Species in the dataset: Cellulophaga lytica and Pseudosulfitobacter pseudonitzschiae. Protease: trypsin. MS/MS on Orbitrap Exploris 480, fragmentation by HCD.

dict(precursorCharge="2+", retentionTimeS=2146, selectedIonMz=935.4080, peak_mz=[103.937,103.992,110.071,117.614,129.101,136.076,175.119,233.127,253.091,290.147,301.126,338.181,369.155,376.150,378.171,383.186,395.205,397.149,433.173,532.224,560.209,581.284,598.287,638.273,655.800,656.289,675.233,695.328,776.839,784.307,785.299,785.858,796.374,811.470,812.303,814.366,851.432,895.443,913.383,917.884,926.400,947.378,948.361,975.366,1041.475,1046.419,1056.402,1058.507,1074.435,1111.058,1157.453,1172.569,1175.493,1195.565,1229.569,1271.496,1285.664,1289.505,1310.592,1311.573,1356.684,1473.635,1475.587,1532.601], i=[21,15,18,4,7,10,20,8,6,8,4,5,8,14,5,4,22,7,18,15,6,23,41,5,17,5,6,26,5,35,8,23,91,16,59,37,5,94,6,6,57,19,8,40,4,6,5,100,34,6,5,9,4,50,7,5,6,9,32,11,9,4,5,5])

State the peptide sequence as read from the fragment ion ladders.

With a charge of 2+, the precursor at m/z 935.4080 amounts to 1868.801 Da as a neutral molecule.

The y ions, taken from the C-terminus, build up from water plus a proton (19.018):
y1 175.119: +156.101 = R
y2 338.181: +163.062 = Y
y3 395.205: +57.024 = G
y4 581.284: +186.079 = W
y5 695.328: +114.044 = N
y6 796.374: +101.046 = T
y7 895.443: +99.069 = V
y8 1058.507: +163.064 = Y
y9 1195.565: +137.058 = H
y10 1310.592: +115.027 = D
From the last y ion to the intact peptide (MH+): 559.22 = an unresolved gap

b ions: N-terminus first, starting mass one proton (1.007):
b 397.149: +396.142 = an unresolved gap
b 812.303: +415.154 = an unresolved gap
b 975.366: +163.063 = Y
b 1074.435: +99.069 = V
b 1175.493: +101.058 = T

The complement of y 1310.592 lies 163.07 from b 397.149: Y

These steps get as far as [396.142]YDHYVTNWGYR, leaving the gaps open.

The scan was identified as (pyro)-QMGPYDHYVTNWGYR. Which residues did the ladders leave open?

The gap of 396.142 is (pyro)-QMGP, calculated 396.147.
The whole peptide comes to 1868.794 Da, against 1868.801 measured.

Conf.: confident
Peak assignments:
- 1058.507: y8
- 895.443: y7
- 796.374: y6
- 812.303: b7
- 926.400: prec-H2O²⁺
- 1195.565: y9
- 598.287: y9²⁺
- 975.366: b8
- 814.366: y13²⁺
- 784.307: a7
- 1074.435: b9
- 1310.592: y10
- 695.328: y5
- 785.858: y12²⁺
- 581.284: y4
- 395.205: y3
- 175.119: y1
- 947.378: a8
- 433.173: int GPYD
- 110.071: immonium H
- 655.800: y10²⁺
- 376.150: int PYD
- 136.076: immonium Y
- 397.149: b4
- 253.091: int DH
- 1475.587: b12
- 338.181: y2
- 1041.475: y8-NH3
- 1175.493: b10